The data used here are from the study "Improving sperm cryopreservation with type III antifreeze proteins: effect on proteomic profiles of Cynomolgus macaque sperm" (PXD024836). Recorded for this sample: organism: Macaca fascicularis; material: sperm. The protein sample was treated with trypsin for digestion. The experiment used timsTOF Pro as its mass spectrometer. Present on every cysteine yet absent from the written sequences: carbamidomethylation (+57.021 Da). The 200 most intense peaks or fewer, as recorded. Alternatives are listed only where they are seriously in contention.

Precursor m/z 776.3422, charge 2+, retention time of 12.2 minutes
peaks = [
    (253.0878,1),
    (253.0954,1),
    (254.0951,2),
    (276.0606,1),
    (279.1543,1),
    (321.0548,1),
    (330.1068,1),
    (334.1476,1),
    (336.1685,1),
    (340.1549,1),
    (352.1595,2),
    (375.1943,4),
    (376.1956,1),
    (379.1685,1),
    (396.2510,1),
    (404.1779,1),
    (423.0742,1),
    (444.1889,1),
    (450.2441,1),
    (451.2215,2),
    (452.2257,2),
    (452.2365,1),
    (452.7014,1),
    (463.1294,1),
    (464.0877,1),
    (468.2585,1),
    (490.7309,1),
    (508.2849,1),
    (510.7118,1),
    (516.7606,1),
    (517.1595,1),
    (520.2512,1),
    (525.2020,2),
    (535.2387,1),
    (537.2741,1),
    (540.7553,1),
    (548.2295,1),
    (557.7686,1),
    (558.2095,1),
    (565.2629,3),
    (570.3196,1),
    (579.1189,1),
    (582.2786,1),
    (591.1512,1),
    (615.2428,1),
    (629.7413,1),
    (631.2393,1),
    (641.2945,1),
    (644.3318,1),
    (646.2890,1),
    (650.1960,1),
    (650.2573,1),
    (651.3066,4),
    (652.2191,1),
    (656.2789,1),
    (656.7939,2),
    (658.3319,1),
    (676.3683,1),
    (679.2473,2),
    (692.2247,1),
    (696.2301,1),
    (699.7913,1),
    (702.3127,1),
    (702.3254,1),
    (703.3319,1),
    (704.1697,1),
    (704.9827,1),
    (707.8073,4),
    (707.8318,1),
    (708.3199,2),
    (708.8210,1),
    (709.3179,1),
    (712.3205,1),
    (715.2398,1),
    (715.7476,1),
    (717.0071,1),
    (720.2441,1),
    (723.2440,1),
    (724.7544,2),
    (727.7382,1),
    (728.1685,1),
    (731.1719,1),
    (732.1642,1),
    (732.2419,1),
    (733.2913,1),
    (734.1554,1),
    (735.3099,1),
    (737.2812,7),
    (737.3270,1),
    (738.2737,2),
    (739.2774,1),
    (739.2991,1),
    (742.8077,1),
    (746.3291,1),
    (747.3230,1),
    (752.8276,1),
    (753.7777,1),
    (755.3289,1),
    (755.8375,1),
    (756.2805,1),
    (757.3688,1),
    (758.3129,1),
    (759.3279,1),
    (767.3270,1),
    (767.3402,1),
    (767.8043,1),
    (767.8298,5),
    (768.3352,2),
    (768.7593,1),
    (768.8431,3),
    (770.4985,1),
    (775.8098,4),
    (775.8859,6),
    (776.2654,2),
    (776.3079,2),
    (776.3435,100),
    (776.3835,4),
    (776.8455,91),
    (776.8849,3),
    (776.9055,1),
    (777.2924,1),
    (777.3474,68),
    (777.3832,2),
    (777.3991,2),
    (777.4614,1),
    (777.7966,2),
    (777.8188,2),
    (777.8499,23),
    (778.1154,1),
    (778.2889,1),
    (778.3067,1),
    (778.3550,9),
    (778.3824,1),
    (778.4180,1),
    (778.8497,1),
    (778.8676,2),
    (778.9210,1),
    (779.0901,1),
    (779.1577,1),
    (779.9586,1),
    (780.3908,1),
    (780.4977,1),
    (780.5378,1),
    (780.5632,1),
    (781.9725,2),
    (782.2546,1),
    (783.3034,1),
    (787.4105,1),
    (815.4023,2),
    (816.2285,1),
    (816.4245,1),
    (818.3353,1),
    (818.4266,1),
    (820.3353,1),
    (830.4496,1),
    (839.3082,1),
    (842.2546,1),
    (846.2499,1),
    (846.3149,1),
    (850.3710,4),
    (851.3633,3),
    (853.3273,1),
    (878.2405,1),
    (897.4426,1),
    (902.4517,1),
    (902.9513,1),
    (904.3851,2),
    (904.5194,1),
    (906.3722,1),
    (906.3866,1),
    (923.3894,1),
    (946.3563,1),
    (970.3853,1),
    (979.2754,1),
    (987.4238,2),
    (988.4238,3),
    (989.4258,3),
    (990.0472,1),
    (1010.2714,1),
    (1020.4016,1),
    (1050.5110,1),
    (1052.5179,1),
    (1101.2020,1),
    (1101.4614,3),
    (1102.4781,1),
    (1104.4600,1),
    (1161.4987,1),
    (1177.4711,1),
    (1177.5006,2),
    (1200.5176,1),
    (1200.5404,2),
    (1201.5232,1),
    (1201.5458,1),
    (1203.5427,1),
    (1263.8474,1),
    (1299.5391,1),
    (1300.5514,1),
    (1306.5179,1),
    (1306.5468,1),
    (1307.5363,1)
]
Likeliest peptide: HDVVNHLSCDEAR (99%)
Modified residues: only the fixed ones; Elemental formula: C62H98N22O23S; Mass error: -12.7 ppm; Share of listed intensity explained: 46%; Backbone bonds with an ion: 10 of 12; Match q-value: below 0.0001; Order not shown by the fragments: C9-D10, A12-R13
Fragment annotation: 253.0878 b2+, 334.1476 b3-H2O+, 352.1595 b3+, 375.1943 y3+, 376.1956 y3+ 13C, 450.2441 int(VVNH), 451.2215 b4+, 452.2257 int(NHLS), 537.2741 a5+, 565.2629 b5+, 641.2945 y11-H2O++, 650.2573 y5+, 702.3254 b6+, 707.8318 y12++, 720.2441 y6-NH3+, 737.2812 y6+, 767.3402 precursor-H2O++, 767.8298 precursor-NH3++, 768.3352 precursor-NH3++ 13C, 768.8431 precursor-NH3++ 13C2, 776.3435 precursor++, 776.8455 precursor++ 13C, 787.4105 a7+, 815.4023 b7+, 850.3710 y7+, 902.4517 b8+, 970.3853 y8-NH3+, 987.4238 y8+, 1101.4614 y9+, 1177.5006 b10+, 1200.5404 y10+, 1201.5458 y10+ 13C, 1306.5468 b11+